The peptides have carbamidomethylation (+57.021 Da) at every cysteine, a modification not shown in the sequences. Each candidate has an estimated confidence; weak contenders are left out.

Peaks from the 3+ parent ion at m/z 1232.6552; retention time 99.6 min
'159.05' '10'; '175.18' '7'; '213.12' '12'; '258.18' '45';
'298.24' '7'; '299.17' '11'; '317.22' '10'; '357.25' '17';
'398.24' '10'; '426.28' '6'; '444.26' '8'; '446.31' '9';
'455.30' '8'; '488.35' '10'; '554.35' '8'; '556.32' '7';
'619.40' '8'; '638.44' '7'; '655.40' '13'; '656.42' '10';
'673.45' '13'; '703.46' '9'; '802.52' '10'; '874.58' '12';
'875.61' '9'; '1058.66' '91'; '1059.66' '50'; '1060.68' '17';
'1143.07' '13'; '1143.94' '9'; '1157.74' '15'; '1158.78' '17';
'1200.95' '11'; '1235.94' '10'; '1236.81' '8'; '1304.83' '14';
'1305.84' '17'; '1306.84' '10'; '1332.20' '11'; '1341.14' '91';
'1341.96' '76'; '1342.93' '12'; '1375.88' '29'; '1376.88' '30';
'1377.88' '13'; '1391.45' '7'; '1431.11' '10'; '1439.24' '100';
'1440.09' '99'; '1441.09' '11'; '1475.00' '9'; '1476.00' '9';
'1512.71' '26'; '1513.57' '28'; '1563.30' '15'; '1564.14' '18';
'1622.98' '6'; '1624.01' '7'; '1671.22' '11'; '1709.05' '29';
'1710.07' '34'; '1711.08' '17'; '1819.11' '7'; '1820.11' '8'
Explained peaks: 159.05 b2; 175.18 y1; 258.18 b3; 357.25 b4; 426.28 b5-H2O; 444.26 b5; 554.35 b6-H2O; 619.40 y5; 655.40 b7-H2O; 673.45 b7; 802.52 b8-H2O; 874.58 y8; 875.61 y8 M+1; 1058.66 y10; 1059.66 y10 M+1; 1143.07 y22 2+; 1157.74 y11; 1235.94 y24 2+; 1304.83 y12; 1341.14 y26 2+; 1375.88 y13; 1376.88 y13 M+1; 1439.24 y28 2+; 1475.00 y14; 1476.00 y14 M+1; 1512.71 y29 2+; 1563.30 y30 2+; 1709.05 y16; 1710.07 y16 M+1; 1819.11 y17-H2O; 1820.11 y17-NH3
Call: SAVVSQTFPVPLSVSTASTQPHVAFVPSPASPFSLR (prob. 99%)
Monoisotopic mass: 3694.9359 Da | Explained intensity: 59% | Bonds covered: 19 of 35 | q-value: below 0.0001 | Protein: Pyruvate dehydrogenase complex subunit PDH-E3I (PDHE3I, S8GG49) | Precursor neutral mass: 3694.944 Da | Order not shown by the fragments: S1-A2, P9-V10, P11-L12, S13-V14, S15-Q20, P21-H22, P27-S28, P29-S31, P32-L35

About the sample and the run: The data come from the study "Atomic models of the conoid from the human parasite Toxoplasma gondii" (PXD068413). The sample derives from Toxoplasma gondii. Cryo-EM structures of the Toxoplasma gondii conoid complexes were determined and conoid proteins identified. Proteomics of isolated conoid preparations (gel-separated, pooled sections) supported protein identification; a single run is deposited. Digested with trypsin. Source instrument: Orbitrap Eclipse. The fragment scans are low resolution (about ±0.5 m/z).